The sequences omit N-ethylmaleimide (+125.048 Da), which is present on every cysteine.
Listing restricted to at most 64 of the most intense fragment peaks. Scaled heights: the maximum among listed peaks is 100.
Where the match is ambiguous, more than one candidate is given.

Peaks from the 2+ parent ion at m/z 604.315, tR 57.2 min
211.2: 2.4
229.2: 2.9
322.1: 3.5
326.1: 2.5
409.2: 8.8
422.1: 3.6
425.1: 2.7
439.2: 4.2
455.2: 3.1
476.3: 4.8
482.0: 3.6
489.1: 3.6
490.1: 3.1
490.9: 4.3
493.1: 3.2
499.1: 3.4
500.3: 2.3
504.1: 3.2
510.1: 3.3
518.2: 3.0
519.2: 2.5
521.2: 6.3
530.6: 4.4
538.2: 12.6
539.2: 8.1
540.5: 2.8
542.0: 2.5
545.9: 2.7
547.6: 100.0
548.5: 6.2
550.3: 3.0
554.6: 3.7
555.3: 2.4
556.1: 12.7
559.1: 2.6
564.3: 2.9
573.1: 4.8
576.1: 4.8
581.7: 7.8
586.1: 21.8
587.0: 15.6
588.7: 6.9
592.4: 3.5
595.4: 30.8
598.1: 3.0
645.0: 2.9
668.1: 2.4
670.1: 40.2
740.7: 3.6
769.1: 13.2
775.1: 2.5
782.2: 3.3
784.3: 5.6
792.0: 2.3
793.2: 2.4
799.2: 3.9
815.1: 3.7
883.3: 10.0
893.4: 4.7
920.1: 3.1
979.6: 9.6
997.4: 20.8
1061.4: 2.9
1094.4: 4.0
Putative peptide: LPNNVNFSFR
Posterior probability: 99%
Other candidates: none in contention
Mods: none | Formula: C55H82N16O15 | Backbone bonds with an ion: 8 of 9
Fragment ions:
  211.2 b2
  322.1 y2
  409.2 y3
  422.1 b4-NH3
  439.2 b4
  521.2 b5-NH3
  538.2 b5
  547.6 y9++
  556.1 y4
  595.4 prec-H2O++
  670.1 y5
  769.1 y6
  782.2 b7-NH3
  799.2 b7
  883.3 y7
  997.4 y8
  1094.4 y9

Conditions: Digestion was done with trypsin. The fragmentation method was CID, and the measurements were made on Orbitrap Fusion Lumos. The fragment scans are low resolution (about ±0.5 m/z).